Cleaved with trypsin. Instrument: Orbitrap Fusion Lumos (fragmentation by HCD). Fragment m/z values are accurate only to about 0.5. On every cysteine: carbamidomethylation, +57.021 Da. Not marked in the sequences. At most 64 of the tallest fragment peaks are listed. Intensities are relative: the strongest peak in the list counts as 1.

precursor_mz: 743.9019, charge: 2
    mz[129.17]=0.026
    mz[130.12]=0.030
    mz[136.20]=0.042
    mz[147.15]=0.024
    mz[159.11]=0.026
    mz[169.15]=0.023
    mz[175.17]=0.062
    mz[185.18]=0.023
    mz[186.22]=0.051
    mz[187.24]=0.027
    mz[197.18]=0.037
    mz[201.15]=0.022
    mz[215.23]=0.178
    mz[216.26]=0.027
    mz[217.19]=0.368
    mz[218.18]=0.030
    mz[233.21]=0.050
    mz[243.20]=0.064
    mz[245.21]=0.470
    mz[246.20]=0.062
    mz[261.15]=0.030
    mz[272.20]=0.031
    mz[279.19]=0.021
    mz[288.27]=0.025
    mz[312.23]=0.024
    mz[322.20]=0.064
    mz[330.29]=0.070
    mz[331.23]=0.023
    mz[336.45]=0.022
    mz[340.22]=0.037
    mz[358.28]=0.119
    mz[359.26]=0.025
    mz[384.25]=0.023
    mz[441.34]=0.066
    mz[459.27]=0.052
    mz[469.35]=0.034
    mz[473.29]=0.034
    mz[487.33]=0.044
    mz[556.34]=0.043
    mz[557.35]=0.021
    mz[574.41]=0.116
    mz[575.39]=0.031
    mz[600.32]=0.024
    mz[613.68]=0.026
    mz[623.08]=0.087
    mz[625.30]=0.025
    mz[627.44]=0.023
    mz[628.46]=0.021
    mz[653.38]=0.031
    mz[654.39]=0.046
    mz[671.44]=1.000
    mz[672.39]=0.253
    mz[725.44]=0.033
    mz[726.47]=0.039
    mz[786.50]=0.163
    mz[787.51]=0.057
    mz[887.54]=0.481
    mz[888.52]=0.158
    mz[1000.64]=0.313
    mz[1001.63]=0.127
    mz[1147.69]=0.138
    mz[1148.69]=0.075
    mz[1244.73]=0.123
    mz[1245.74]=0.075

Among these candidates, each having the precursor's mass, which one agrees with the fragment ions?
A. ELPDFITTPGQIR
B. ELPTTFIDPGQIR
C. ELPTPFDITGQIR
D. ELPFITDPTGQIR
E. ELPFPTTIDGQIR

Candidate D.

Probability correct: 0.99
Labelled peaks: y1 175.17, y2 288.27, y4 473.29, y5 574.41, y6 671.44, y6^2 336.45, y7 786.50, y8 887.54, y9 1000.64, y10 1147.69, y11 1244.73, y11^2 623.08, b2 243.20, b3 340.22, b4 487.33, b5 600.32, y5-H2O 556.34, y6-H2O 653.38, y6-NH3 654.39, b3-H2O 322.20, b4-H2O 469.35, a2 215.23, a3 312.23, a4 459.27, y5+i 575.39, y6+i 672.39, y7+i 787.51, y8+i 888.52, y9+i 1001.63, y10+i 1148.69, y11+i 1245.74